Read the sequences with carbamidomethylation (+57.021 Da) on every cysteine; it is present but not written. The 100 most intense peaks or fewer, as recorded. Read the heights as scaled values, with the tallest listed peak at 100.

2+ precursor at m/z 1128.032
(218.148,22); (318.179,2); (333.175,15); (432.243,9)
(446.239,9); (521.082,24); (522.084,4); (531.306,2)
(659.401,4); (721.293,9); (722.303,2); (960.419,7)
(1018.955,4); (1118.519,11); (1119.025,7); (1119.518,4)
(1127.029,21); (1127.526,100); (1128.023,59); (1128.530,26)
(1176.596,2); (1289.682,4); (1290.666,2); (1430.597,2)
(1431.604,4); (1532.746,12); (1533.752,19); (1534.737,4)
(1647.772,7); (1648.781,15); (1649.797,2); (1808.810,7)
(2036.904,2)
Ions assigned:
  218.148 y2 +AK
  333.175 y3 +D
  432.243 y4 +V
  531.306 y5 +V
  659.401 y6 +K
  1176.596 y10
  1289.682 y11 +L
  318.179 b3 +FGL
  446.239 b4 +Q
  1128.023 precursor²⁺
  1128.530 precursor²⁺ iso1
Matches:
- FGLQCSSADLSEWDKVVDAK - 90%
Modifications: only the fixed ones; Elemental formula: C98H151N25O34S; Calculated monoisotopic mass: 2254.0576 Da; Explained intensity: 37%; Backbone bonds with an ion: 9 of 19; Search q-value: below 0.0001; Taxon: Pseudomonas putida; Measured neutral mass: 2254.049 Da; Order not fixed by the main ion series: F1-L3, C5-D9, S11-D14, A19-K20

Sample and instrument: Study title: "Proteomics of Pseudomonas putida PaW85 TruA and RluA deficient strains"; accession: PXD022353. The sample under study is from Pseudomonas putida KT2440. Sample conditions: strain: PaW85 (KT2440 isogenic); material: whole cells; genotype: rluA deletion; medium: M9 glucose + casamino acids; time: mid-log phase. Enzyme: trypsin. Instrument | LTQ Orbitrap XL.